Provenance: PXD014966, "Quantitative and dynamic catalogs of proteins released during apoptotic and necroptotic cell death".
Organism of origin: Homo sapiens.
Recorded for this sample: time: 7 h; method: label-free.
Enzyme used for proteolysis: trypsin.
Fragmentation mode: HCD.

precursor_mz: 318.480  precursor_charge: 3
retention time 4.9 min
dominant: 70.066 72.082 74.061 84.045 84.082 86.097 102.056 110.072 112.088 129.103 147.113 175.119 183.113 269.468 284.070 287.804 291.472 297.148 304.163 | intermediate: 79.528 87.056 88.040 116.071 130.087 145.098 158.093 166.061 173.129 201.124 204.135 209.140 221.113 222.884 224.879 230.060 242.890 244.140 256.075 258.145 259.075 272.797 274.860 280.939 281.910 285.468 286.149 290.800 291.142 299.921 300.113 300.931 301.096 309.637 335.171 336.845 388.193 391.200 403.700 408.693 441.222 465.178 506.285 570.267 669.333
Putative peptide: M(ox)HVEHER (99%)
PTMs: oxidation on M1
Taxon: Homo sapiens
Precursor neutral mass: 952.418 Da
Matched peaks: 72.082 -> immonium V, 84.045 -> immonium E-H2O, 102.056 -> immonium E, 110.072 -> immonium H, 112.088 -> immonium R-NH3, 158.093 -> y1-NH3, 175.119 -> y1, 221.113 -> y3^2+, 269.468 -> y6^3+, 286.149 -> y2-H2O, 297.148 -> p-CH4SO^3+, 304.163 -> y2, 335.171 -> y5^2+, 403.700 -> y6^2+, 441.222 -> y3, 570.267 -> y4, 669.333 -> y5